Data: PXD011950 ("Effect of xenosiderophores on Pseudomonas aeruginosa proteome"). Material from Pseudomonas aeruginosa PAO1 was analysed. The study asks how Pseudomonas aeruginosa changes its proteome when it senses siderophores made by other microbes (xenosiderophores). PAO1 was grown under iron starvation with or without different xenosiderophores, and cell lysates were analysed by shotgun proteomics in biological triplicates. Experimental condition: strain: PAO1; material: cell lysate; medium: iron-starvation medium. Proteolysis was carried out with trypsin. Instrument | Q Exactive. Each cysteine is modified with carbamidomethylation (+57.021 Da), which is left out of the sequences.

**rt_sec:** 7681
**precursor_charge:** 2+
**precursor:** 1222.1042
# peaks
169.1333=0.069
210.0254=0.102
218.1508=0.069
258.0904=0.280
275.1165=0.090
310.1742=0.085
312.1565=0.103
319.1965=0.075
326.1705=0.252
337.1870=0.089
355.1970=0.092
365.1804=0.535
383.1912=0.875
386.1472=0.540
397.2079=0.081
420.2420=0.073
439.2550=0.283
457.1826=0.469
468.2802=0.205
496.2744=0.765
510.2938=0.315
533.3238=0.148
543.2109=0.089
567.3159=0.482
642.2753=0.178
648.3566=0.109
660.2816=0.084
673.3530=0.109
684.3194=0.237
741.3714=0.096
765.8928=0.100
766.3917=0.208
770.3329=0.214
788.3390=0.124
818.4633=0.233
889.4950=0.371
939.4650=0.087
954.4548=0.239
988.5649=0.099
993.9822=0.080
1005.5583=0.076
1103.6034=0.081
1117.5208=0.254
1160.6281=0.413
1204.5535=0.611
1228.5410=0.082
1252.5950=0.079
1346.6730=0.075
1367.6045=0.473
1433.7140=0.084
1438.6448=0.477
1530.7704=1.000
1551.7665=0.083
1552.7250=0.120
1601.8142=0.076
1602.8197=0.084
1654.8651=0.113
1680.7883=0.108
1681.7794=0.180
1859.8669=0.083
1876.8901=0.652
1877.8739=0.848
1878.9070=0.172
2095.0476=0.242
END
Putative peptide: (pyro)-QISALAPVEIAYSYGNVSDTAYK
Estimated confidence: near certain, 99%
Could also be: -
Modified residues: cyclisation to pyroglutamate on the N-terminus
Formula: C111H167N25O37
Monoisotopic mass: 2442.1955 Da
Intensity explained: 50%
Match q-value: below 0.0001
Protein match: Glutaminase-asparaginase (ansB, Q9I407)
Location: 242-264
Fragment ions:
310.17: y2
684.32: y6
954.45: y9
1117.52: y10
1204.55: y11
1367.60: y12
1438.64: y13
1680.79: y15
1876.89: y17
312.16: b3
383.19: b4
496.27: b5
567.32: b6
1005.56: b10
1859.87: y17-NH3
365.18: b4-H2O
355.20: a4
468.28: a5
326.17: internal-PVE
397.21: internal-APVE
439.26: internal-PVEI
510.29: internal-PVEIA
673.35: internal-PVEIAY
1681.78: y15 isotope